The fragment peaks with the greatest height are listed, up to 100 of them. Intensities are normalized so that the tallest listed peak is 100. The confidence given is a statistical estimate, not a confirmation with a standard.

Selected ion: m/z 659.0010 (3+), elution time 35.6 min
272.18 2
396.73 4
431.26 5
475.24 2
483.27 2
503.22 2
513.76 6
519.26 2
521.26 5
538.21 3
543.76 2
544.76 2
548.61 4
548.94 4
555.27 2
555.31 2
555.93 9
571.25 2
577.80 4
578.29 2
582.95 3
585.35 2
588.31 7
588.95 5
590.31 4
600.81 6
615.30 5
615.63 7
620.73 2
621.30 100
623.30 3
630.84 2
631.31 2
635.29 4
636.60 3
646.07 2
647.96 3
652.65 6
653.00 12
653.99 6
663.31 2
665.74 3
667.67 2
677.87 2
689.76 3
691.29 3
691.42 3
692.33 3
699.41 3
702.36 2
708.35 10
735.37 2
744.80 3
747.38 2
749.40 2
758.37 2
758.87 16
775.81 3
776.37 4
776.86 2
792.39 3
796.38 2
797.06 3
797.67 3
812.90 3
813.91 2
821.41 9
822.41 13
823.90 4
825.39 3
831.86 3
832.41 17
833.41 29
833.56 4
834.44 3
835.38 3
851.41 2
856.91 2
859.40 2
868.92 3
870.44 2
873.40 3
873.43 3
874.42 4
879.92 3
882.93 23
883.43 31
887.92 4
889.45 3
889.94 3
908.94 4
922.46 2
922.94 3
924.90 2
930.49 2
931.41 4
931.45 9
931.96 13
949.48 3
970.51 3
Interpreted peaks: 621.30 = y5; 821.41 = y7; 949.48 = y8; 475.24 = y8++; 543.76 = y9++; 708.35 = y12++; 758.87 = y13++; 832.41 = y14++; 555.27 = y14+++; 882.93 = y15++; 588.95 = y15+++; 931.45 = y16++; 776.37 = b7; 889.45 = b8; 513.76 = b9++; 577.80 = b10++; 823.90 = y14-NH3++; 874.42 = y15-NH3++; 922.46 = y16-H2O++; 922.94 = y16-NH3++; 758.37 = b7-H2O; 653.00 = p-H2O+++; 883.43 = y15++ 13C; 931.96 = y16++ 13C
Best match: LPTFTSEIHQSLSNC[+57.0215]LK
Reliability: almost certain
Mods: carbamidomethylation on C15
Formula: C86H139N23O28S
Explained intensity: 51%
Bonds covered: 10 of 16
Precursor neutral mass: 1973.981 Da
Order taken from the database: S6-E7, S11-L12, S13-K17

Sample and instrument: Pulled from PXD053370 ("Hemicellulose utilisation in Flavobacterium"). The sample was prepared from Flavobacterium sp. F52. Recorded for this sample: strain: DSM2064 (UW101); material: whole cells; medium: minimal A medium with xyloglucan. Protein cleavage by trypsin. Source instrument: Orbitrap Fusion.